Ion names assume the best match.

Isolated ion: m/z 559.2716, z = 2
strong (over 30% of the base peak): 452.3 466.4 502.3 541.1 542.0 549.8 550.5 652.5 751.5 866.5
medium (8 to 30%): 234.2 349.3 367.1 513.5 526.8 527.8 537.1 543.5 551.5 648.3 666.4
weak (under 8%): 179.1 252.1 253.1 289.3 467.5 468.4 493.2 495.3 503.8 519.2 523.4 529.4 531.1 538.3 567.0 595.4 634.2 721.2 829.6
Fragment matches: y2 +NR (289.3), y3 +Y (452.3), y5 +TV (652.5), y6 +V (751.5), y7 +D (866.5), y8^2+ +H (502.3), y9^2+ +G (531.1), b3 +GGH (252.1), b4 +D (367.1), b5 +V (466.4), b7 +TV (666.4), b8 +Y (829.6), b3-H2O (234.2), b4-H2O (349.3), b7-H2O (648.3), precursor-H2O^2+ (550.5), b5 isotope (467.5)
Peptide matches:
1) GGHDVTVYNR	99%
Calculated mass: 1116.5312 Da; Matched intensity: 64%; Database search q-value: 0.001; Species: Rhizobium johnstonii; Order not fixed by the main ion series: T6-V7, N9-R10

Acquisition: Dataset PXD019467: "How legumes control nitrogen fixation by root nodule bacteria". Species: Rhizobium johnstonii 3841. Experimental condition: strain: 3841; material: bacterial cells (nodule bacteroids mixed with free-living cells); mix: unlabelled pea nodule bacteroids vs 15N-labelled free-living cells (AMS with succinate). Enzyme: trypsin. Run on LTQ Orbitrap, fragmented with CID. The fragment scans are low resolution (about ±0.5 m/z).